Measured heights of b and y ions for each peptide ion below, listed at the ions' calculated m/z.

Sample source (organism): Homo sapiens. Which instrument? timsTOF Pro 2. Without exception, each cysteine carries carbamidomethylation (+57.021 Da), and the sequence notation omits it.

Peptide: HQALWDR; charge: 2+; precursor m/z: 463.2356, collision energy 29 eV
• mz 450.246 intens 58.5 = b(4)+
• mz 476.225 intens 31.3 = y(3)+
• mz 589.309 intens 87.3 = y(4)+
• mz 660.346 intens 55.1 = y(5)+
• mz 751.352 intens 70.4 = b(6)+
• mz 788.405 intens 100.0 = y(6)+

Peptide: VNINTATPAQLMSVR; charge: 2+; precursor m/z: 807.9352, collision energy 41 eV
• mz 214.119 intens 13.3 = b(2)+
• mz 274.187 intens 21.4 = y(2)+
• mz 327.203 intens 11.6 = b(3)+
• mz 361.219 intens 21.9 = y(3)+
• mz 441.246 intens 22.5 = b(4)+
• mz 492.260 intens 7.5 = y(4)+
• mz 542.293 intens 19.7 = b(5)+
• mz 605.344 intens 18.6 = y(5)+
• mz 613.330 intens 26.1 = b(6)+
• mz 714.378 intens 17.3 = b(7)+
• mz 733.403 intens 15.8 = y(6)+
• mz 804.440 intens 7.7 = y(7)+
• mz 882.468 intens 16.7 = b(9)+
• mz 901.492 intens 100.0 = y(8)+
• mz 1002.540 intens 34.7 = y(9)+
• mz 1010.527 intens 8.3 = b(10)+
• mz 1073.577 intens 27.2 = y(10)+
• mz 1174.625 intens 30.4 = y(11)+
• mz 1288.668 intens 31.9 = y(12)+
• mz 1401.752 intens 3.8 = y(13)+

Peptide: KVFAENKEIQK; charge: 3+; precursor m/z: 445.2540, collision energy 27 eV
• mz 323.200 intens 91.3 = y(5)++
• mz 380.222 intens 78.3 = y(6)++
• mz 388.255 intens 96.5 = y(3)+
• mz 444.743 intens 95.7 = y(7)++
• mz 480.261 intens 100.0 = y(8)++
• mz 517.298 intens 56.5 = y(4)+
• mz 530.295 intens 46.9 = b(9)++
• mz 553.796 intens 82.6 = y(9)++
• mz 575.319 intens 66.9 = b(5)+
• mz 603.330 intens 98.2 = y(10)++
• mz 645.393 intens 17.4 = y(5)+
• mz 689.362 intens 10.4 = b(6)+
• mz 759.436 intens 40.0 = y(6)+
• mz 888.479 intens 99.1 = y(7)+
• mz 946.499 intens 75.6 = b(8)+
• mz 959.516 intens 29.6 = y(8)+